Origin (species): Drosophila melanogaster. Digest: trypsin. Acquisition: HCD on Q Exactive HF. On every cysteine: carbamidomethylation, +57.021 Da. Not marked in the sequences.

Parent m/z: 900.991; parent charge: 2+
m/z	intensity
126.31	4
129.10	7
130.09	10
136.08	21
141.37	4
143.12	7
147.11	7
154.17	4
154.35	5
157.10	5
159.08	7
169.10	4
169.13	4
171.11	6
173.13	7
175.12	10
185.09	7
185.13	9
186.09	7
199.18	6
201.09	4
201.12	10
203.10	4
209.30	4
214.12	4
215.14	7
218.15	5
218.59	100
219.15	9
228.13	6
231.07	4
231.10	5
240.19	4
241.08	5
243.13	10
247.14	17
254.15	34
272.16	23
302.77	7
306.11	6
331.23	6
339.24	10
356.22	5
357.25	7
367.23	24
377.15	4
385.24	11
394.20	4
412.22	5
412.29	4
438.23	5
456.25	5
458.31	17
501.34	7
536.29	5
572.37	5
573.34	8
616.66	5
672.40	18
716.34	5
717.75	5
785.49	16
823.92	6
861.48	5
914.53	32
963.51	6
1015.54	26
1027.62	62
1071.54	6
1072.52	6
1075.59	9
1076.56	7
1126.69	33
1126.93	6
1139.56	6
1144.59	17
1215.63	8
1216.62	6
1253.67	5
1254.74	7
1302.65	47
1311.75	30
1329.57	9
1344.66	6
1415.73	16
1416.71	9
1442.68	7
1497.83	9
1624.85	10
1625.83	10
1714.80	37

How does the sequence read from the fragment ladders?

With m/z 900.991 and charge 2+, the precursor has a neutral mass of 1799.967 Da.

The y-ion series, read from the C-terminus, with a start of 19.018 (water plus a proton):
y1 175.12: +156.10 = R
y(n) 458.31: +283.19 = a gap, left open
y(n) 573.34: +115.03 = D
y(n) 672.40: +99.06 = V
y(n) 785.49: +113.09 = L/I
y(n) 914.53: +129.04 = E
y(n) 1027.62: +113.09 = L/I
y(n) 1126.69: +99.07 = V
y(n) 1254.74: +128.05 = Q
y(n) 1311.75: +57.01 = G
y(n) 1497.83: +186.08 = a mass that would fit W, or A + D, or E + G
Subtracting the last y ion from MH+: 303.14 = a mass that would fit M(+15.99) + R

Combined: {303.14}{186.08}GQVLELVD{283.19}R. These steps give only the mass of each gap. Leu and Ile weigh the same, so both are written L.

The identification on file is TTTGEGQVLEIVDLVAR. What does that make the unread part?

303.14: TTT, 303.143 by calculation
186.08: GE, 186.064 by calculation
283.19: LVA, 283.190 by calculation
Total: 1799.963 Da calculated, 1799.967 Da from the precursor.

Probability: 0.99
Assigned peaks:
| m/z | ion |
|---|---|
| 175.12 | y1 |
| 458.31 | y4 |
| 573.34 | y5 |
| 672.40 | y6 |
| 785.49 | y7 |
| 914.53 | y8 |
| 1027.62 | y9 |
| 1126.69 | y10 |
| 1254.74 | y11 |
| 1311.75 | y12 |
| 1497.83 | y14 |
| 203.10 | b2 |
| 185.09 | b2-18 |
| 356.22 | internal-LEI |